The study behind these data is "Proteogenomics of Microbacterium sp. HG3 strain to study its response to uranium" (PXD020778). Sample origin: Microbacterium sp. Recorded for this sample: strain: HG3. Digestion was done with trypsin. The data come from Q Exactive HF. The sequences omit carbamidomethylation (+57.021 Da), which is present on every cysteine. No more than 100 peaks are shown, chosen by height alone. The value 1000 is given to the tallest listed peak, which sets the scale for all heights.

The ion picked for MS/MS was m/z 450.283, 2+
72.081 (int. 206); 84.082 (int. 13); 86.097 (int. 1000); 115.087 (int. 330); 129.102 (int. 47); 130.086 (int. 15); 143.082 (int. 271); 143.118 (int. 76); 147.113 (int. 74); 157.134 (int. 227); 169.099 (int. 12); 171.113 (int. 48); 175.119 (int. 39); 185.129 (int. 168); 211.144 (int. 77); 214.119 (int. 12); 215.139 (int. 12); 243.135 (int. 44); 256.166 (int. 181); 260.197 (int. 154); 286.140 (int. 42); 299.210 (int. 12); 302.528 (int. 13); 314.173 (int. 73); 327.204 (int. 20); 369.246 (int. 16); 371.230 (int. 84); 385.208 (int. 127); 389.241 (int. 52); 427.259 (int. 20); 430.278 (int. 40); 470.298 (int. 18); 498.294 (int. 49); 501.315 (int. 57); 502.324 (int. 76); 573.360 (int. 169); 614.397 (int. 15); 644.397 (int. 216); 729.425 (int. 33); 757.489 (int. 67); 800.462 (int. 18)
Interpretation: AALAAIEIK (99%)
Modifications: none
Elemental formula: C41H74N10O12
Calculated mass: 898.5488 Da
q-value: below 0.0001
Measured neutral mass: 898.551 Da
Order not shown by the fragments: none
Fragment annotation: 84.082: immonium K-NH3 | 86.097: immonium L/I | 115.087: a2 | 129.102: y1-H2O | 130.086: y1-NH3 | 143.082: b2 | 147.113: y1 | 157.134: AL-CO internal | 185.129: AL internal | 215.139: IE-CO internal | 243.135: IE internal | 256.166: b3 | 260.197: y2 | 299.210: a4 | 314.173: AIE internal | 327.204: b4 | 371.230: y3-H2O | 385.208: AAIE internal | 389.241: y3 | 427.259: AIEI internal | 502.324: y4 | 573.360: y5 | 644.397: y6 | 757.489: y7
Probable co-eluting peptide: VADLAAALR, 2+, precursor 450.27. Ions: 171.113: b2 | 175.119: y1 | 286.140: b3 | 430.278: y4 | 501.315: y5 | 614.397: y6 | 729.425: y7 | 800.462: y8